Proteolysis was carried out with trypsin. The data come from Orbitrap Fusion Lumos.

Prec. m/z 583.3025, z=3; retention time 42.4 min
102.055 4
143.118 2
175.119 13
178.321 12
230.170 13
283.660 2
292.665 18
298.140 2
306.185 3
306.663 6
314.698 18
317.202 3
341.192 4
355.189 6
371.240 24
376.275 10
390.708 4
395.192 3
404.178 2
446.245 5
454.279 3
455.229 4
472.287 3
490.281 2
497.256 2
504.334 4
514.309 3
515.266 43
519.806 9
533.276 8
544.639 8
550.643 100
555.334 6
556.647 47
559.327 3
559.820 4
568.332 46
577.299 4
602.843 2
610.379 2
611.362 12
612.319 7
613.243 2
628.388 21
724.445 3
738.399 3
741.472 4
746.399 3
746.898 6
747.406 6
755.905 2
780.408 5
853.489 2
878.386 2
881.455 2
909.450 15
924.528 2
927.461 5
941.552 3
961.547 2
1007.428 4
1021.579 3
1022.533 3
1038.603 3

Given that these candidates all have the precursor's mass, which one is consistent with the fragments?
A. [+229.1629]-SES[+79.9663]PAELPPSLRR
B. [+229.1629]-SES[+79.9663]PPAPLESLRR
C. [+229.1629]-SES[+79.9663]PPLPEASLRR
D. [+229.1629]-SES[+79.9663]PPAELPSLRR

The answer is D, [+229.1629]-SES[+79.9663]PPAELPSLRR. Tally of matched b and y ions: 9 for A, 9 for B, 8 for C and 14 for D.

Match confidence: 99%
Marked peaks: 175.12 y1+ +R, 628.39 y5+, 314.70 y5++, 741.47 y6+ +L, 371.24 y6++, 941.55 y8+ +AE, 1038.60 y9+ +P, 519.81 y9++, 568.33 y10++ +P, 317.20 b1+ +[+229.1629]-S, 446.25 b2+ +E, 613.24 b3+ +S[+79.9663], 878.39 b6+ +PPA, 1007.43 b7+ +E, 514.31 y4-NH3+, 610.38 y5-H2O+, 611.36 y5-NH3+, 306.19 y5-NH3++, 724.45 y6-NH3+, 853.49 y7-NH3+, 924.53 y8-NH3+, 1021.58 y9-NH3+, 559.33 y10-H2O++, 559.82 y10-NH3++, 602.84 y11-H3PO4++, 515.27 b3-H3PO4+, 612.32 b4-H3PO4+, 780.41 b6-H3PO4+, 909.45 b7-H3PO4+, 1022.53 b8-H3PO4+, 738.40 b12-H3PO4++, 550.64 p-H3PO4+++, 577.30 p-H2O+++, 298.14 int. PAE, 395.19 int. PPAE, 454.28 int. PSLR, 102.06 imm(E), 230.17 whole tag